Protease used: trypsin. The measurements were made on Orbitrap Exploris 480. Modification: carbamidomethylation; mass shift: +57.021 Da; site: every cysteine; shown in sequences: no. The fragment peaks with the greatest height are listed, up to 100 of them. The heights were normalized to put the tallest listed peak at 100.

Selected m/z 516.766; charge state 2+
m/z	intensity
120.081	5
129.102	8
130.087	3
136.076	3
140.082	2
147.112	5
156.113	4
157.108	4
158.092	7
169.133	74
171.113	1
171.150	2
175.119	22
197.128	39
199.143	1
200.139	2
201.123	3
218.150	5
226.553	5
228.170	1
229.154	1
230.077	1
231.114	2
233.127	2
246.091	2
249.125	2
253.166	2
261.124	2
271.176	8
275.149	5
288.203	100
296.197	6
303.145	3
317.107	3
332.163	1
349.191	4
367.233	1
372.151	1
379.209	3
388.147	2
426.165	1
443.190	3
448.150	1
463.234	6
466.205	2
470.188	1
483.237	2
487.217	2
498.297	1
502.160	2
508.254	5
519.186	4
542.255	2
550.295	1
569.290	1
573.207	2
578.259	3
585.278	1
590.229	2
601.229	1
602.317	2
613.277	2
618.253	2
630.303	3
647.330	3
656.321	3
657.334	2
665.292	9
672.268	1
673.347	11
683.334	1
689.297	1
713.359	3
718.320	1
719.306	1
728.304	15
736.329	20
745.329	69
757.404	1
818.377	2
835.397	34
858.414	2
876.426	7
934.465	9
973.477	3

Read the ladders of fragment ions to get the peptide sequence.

With m/z 516.766 and charge 2+, the precursor has a neutral mass of 1031.517 Da.

Beginning at water plus a proton (19.018), read the y ions from the C-terminus:
y1 175.119: +156.101 = R
y2 288.203: +113.084 = L/I
y4 550.295: +262.092 = a mass that would fit D + F, or M + M
y5 713.359: +163.064 = Y
y6 876.426: +163.067 = Y
What is left from the last y ion to MH+: 156.10 = R

b series (read from the N-terminus; start 1.007, a proton):
b 483.237: +482.230 = an open gap
b 630.303: +147.066 = F
b 745.329: +115.026 = D
b 858.414: +113.085 = L/I
Step from the final b ion to the whole peptide (MH+ - H2O): 156.10 = R

The match is the peptide RYYFDLR. Its calculated mass is 1031.519 Da. The mass differences alone cannot distinguish L from I.

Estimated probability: 99%
Matched peaks: 120.08 imm. F; 136.08 imm. Y; 157.11 y1-H2O; 158.09 y1-NH3; 175.12 y1; 271.18 y2-NH3; 288.20 y2; 303.15 b2-NH3; 426.17 int(YFD); 466.21 b3-NH3; 483.24 b3; 508.25 p-NH3²⁺; 550.30 y4; 613.28 b4-NH3; 630.30 b4; 713.36 y5; 728.30 b5-NH3; 745.33 b5; 858.41 b6; 876.43 y6